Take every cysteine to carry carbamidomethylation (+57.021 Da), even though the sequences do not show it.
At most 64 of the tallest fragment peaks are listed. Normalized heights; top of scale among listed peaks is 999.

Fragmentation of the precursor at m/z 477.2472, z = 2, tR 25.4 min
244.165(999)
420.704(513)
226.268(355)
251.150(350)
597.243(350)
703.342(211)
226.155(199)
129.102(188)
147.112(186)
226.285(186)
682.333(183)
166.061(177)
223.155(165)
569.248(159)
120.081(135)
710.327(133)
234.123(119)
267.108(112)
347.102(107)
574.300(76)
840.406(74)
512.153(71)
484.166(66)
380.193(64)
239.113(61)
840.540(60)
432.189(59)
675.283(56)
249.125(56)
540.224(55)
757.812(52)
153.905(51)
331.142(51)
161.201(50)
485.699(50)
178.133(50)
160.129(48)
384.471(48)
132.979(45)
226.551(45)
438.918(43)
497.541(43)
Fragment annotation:
147.112: y1
244.165: y2
574.300: y5
703.342: y6
840.406: y7
420.704: y7++
251.150: b2
380.193: b3
540.224: b4
597.243: b5
710.327: b6
129.102: y1-H2O
226.155: y2-H2O
223.155: a2
569.248: a5
682.333: a6
239.113: int HE-CO
267.108: int HE
331.142: int CGI
347.102: int ECG
Top hit: LHECGIPK
Confidence: very high, 99%
Calculated monoisotopic mass: 952.4800 Da
Intensity explained: 69%
Cleavages seen: 7 of 7
Measured neutral mass: 952.480 Da
Order taken from the database: none

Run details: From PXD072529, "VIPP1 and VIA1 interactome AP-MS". The study's record names Synechocystis sp. PCC 6803 and Chlamydomonas reinhardtii. Sample details: extract: co-immunoprecipitation eluate, in-gel trypsin digest. The peptides result from digestion with trypsin. Fragmentation = HCD.